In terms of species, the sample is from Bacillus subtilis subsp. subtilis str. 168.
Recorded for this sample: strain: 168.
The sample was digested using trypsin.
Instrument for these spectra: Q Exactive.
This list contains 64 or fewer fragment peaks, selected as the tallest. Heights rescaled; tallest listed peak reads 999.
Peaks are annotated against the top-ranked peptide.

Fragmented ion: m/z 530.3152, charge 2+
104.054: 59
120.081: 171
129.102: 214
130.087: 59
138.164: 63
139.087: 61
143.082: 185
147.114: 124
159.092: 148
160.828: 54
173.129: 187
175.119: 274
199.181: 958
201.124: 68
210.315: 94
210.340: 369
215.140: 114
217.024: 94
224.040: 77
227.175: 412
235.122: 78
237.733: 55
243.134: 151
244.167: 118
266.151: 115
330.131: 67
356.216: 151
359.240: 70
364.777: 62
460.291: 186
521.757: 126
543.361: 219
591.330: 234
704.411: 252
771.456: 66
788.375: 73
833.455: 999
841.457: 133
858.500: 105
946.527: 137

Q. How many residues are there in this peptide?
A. 9 residues long.

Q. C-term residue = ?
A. Arginine, written R.

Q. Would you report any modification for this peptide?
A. No.

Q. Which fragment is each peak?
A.
m/z 175.119: y1
m/z 359.240: y3
m/z 460.291: y4
m/z 591.330: y5
m/z 704.411: y6
m/z 833.455: y7
m/z 946.527: y8
m/z 227.175: b2
m/z 356.216: b3
m/z 199.181: a2
m/z 215.140: LE-CO internal
m/z 243.134: LE internal
m/z 104.054: imm M

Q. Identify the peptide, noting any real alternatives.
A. LLELMTAIR
Posterior probability: 99%

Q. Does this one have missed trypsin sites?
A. None present.

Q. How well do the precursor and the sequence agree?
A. A theoretical m/z of 530.3152 puts the error at 0.0 ppm.